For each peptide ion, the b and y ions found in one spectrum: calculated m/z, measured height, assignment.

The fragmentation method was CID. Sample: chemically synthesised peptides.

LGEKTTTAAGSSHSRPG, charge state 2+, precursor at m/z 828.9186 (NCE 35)
(300.155,500) "b3";
(329.193,600) "y3";
(392.688,100) "y8 2+";
(416.225,1400) "y4";
(428.250,500) "b4";
(465.748,200) "b10 2+";
(509.264,200) "b11 2+";
(529.298,800) "b5";
(553.284,800) "y5";
(615.297,400) "y13 2+";
(621.310,100) "b13 2+";
(630.346,1000) "b6";
(640.316,1700) "y6";
(679.345,2900) "y14 2+";
(727.348,2500) "y7";
(731.393,1700) "b7";
(742.876,10000) "b15 2+";
(743.866,1400) "y15 2+";
(772.377,600) "y16 2+";
(784.370,7700) "y8";
(791.403,400) "b16 2+";
(802.430,5801) "b8";
(855.407,7500) "y9";
(873.468,3301) "b9";
(926.444,6499) "y10";
(930.489,1200) "b10";
(1017.521,600) "b11";
(1027.492,5200) "y11";
(1128.539,6201) "y12";
(1229.587,6401) "y13";
(1241.612,600) "b13";
(1328.644,1300) "b14"

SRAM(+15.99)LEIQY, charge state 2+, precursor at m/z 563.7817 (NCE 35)
(182.081,1200) "y1";
(244.140,200) "b2";
(310.140,1700) "y2";
(352.673,400) "b6 2+";
(409.215,3999) "b7 2+";
(423.224,1400) "y3";
(462.213,400) "b4";
(473.245,10000) "b8 2+";
(552.266,500) "y4";
(575.297,1000) "b5";
(665.350,300) "y5";
(704.340,2800) "b6";
(817.424,4199) "b7";
(883.423,200) "y7";
(945.482,4199) "b8"

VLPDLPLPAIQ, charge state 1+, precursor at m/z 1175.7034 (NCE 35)
(428.250,1300) "y4";
(541.334,400) "y5";
(635.376,1400) "b6";
(748.460,8799) "b7";
(866.498,2500) "y8";
(916.550,1801) "b9";
(963.551,100) "y9";
(1029.634,10000) "b10"

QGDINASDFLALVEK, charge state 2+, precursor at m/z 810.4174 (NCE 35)
(276.155,700) "y2";
(301.114,300) "b3";
(375.224,2100) "y3";
(414.198,400) "b4";
(467.766,200) "y8 2+";
(488.308,1200) "y4";
(511.282,700) "y9 2+";
(528.241,400) "b5";
(559.345,1300) "y5";
(599.278,500) "b6";
(603.822,100) "y11 2+";
(660.364,300) "y12 2+";
(672.429,900) "y6";
(686.310,400) "b7";
(717.877,200) "y13 2+";
(746.388,600) "y14 2+";
(801.337,10000) "b8";
(819.497,500) "y7";
(934.524,1200) "y8";
(948.406,200) "b9";
(1021.556,2600) "y9";
(1061.490,500) "b10";
(1092.594,2500) "y10";
(1132.527,600) "b11";
(1206.636,2300) "y11";
(1245.611,800) "b12";
(1319.721,400) "y12";
(1344.679,1000) "b13";
(1434.747,100) "y13";
(1473.722,500) "b14";
(1491.769,100) "y14"